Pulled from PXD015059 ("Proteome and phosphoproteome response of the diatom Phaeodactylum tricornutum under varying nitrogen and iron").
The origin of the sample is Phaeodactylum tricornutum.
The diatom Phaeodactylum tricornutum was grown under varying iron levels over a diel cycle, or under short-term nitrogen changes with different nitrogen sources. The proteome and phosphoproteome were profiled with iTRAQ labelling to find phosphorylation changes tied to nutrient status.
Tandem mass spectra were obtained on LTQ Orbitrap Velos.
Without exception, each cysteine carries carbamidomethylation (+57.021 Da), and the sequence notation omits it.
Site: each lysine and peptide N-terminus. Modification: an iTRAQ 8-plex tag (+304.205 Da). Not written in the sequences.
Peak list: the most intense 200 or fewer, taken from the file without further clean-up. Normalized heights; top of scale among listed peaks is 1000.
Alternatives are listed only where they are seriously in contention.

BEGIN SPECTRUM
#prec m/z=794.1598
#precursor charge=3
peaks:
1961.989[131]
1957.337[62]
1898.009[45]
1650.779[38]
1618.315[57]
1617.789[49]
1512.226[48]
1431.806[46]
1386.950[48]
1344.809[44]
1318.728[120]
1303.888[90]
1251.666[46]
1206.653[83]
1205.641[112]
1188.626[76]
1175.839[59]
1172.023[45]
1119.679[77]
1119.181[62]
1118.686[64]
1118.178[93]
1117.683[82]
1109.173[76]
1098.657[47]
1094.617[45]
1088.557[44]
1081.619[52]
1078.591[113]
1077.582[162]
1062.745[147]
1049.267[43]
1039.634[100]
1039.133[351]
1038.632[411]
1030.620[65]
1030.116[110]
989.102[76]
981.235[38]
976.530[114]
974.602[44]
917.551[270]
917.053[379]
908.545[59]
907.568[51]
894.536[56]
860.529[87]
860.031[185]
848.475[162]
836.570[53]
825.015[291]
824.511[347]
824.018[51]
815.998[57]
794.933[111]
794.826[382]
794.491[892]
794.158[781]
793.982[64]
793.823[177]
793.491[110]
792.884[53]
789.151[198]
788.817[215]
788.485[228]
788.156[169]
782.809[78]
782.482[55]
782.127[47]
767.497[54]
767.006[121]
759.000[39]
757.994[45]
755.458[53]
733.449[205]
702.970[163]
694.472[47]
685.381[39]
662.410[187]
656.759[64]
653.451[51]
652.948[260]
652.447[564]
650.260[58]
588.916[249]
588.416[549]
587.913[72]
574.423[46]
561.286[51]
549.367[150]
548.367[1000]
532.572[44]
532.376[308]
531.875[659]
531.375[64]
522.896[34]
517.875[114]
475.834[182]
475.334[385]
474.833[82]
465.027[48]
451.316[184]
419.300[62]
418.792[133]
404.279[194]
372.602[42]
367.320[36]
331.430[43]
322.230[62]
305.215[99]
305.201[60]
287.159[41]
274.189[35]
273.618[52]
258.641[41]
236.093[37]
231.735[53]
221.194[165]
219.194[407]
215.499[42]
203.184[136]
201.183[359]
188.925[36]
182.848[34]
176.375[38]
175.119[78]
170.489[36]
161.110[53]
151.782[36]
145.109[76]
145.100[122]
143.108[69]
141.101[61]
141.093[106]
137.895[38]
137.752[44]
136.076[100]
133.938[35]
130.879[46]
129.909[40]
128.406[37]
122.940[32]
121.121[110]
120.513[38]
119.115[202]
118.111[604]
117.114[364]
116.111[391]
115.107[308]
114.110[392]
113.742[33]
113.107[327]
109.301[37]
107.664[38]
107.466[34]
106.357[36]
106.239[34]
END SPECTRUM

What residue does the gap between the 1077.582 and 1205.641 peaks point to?
The gap equals 128.059 and corresponds to glutamine (Q), which has a residue mass of 128.059.

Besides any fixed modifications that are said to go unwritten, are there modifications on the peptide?
No modifications to list.

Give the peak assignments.
451.316 = y1, 548.367 = y2, 662.410 = y3, 733.449 = y4, 848.475 = y5, 976.530 = y6, 1077.582 = y7, 1205.641 = y8, 1318.728 = y9, 1431.806 = y10, 989.102 = y12++, 404.279 = b1, 836.570 = b2, 418.792 = b2++, 475.334 = b3++, 1062.745 = b4, 531.875 = b4++, 1175.839 = b5, 588.416 = b5++, 1303.888 = b6, 652.447 = b6++, 702.970 = b7++, 767.006 = b8++, 824.511 = b9++, 860.031 = b10++, 917.053 = b11++, 757.994 = b8-H2O++, 815.998 = b9-NH3++, 908.545 = b11-NH3++, 788.156 = prec-H2O+++, 794.158 = prec+++, 305.215 = cleaved tag, 113.107 = tag reporter, 114.110 = tag reporter, 115.107 = tag reporter, 116.111 = tag reporter, 117.114 = tag reporter, 118.111 = tag reporter, 119.115 = tag reporter, 121.121 = tag reporter, 419.300 = b2++ isotope, 475.834 = b3++ isotope, 532.376 = b4++ isotope, 549.367 = y2 isotope, 588.916 = b5++ isotope, 652.948 = b6++ isotope, 653.451 = b6++ 2nd isotope, 767.497 = b8++ isotope, 788.485 = prec-H2O+++ isotope, 788.817 = prec-H2O+++ 2nd isotope, 789.151 = prec-H2O+++ 3rd isotope, 794.491 = prec+++ isotope, 794.826 = prec+++ 2nd isotope, 825.015 = b9++ isotope, 860.529 = b10++ isotope, 917.551 = b11++ isotope, 1078.591 = y7 isotope, 1206.653 = y8 isotope

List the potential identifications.
VKLLIQTQDANPK (prob. 0.99)

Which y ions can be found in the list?
y1, y2, y3, y4, y5, y6, y7, y8, y9, y10 and y12.

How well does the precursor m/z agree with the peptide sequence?
Expected m/z 794.1612; deviation -1.8 ppm.

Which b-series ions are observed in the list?
b1, b2, b3, b4, b5, b6, b7, b8, b9, b10 and b11.